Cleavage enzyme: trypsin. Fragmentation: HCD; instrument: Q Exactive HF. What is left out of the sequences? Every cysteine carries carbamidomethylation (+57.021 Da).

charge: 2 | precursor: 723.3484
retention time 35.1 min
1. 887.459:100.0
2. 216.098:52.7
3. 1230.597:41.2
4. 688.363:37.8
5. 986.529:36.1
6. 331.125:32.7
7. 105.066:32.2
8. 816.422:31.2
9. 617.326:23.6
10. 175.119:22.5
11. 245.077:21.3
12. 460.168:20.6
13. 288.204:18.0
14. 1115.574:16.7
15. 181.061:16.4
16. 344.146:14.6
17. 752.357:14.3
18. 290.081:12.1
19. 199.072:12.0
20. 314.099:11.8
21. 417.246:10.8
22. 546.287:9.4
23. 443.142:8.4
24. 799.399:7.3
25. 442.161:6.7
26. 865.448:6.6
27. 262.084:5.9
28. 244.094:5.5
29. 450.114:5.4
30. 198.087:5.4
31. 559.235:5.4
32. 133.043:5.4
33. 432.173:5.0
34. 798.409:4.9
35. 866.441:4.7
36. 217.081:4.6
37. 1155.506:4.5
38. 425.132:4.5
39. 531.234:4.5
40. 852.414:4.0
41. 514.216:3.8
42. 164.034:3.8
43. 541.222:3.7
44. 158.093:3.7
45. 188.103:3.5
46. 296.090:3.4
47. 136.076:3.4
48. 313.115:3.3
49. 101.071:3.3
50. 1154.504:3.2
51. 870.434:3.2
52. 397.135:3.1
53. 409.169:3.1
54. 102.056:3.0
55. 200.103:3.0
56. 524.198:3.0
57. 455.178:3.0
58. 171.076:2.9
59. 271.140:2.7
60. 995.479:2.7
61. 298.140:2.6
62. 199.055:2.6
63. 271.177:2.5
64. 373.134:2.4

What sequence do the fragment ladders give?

The precursor ion at m/z 723.3484 carries charge 2+, so its neutral mass is 1444.682 Da.

With water plus a proton (19.018) as the starting point, the y ladder from the C-terminus reads:
y1 175.119: +156.101 = R
y2 288.204: +113.085 = L/I
y3 417.246: +129.042 = E
y4 546.287: +129.041 = E
y5 617.326: +71.039 = A
y6 688.363: +71.037 = A
y7 816.422: +128.059 = Q
y8 887.459: +71.037 = A
y9 986.529: +99.070 = V
y10 1115.574: +129.045 = E
y11 1230.597: +115.023 = D
The whole peptide (MH+) lies 215.09 above the last y ion, matching a gap, perhaps N + T, or Q + S

Starting from a proton (1.007), the b series reads from the N-terminus:
b2 216.098: +215.091 = a gap, perhaps N + T, or Q + S
b3 331.125: +115.027 = D
b4 460.168: +129.043 = E
b5 559.235: +99.067 = V

The steps fix [215.091]DEVAQAAEELR, where a mass stands for residues that they leave open. Read L as L or I.

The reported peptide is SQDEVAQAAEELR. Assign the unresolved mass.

215.091 Da is SQ, whose residues add up to 215.091.
Total: 1444.679 Da calculated, 1444.682 Da from the precursor.

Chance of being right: 99%
Annotation: immonium Q 101.071 | immonium E 102.056 | y1-NH3 158.093 | y1 175.119 | a2 188.103 | b2-H2O 198.087 | b2-NH3 199.072 | internal AQ 200.103 | b2 216.098 | internal DE-CO 217.081 | internal QD 244.094 | internal DE 245.077 | internal AQA 271.140 | y2-NH3 271.177 | y2 288.204 | b3-H2O 313.115 | b3-NH3 314.099 | b3 331.125 | internal DEV 344.146 | internal QDE 373.134 | y3 417.246 | a4 432.173 | b4-H2O 442.161 | b4-NH3 443.142 | b4 460.168 | b5-H2O 541.222 | y4 546.287 | b5 559.235 | y5 617.326 | y6 688.363 | y7-H2O 798.409 | y7-NH3 799.399 | y7 816.422 | y8-NH3 870.434 | y8 887.459 | y9 986.529 | y10 1115.574 | y11 1230.597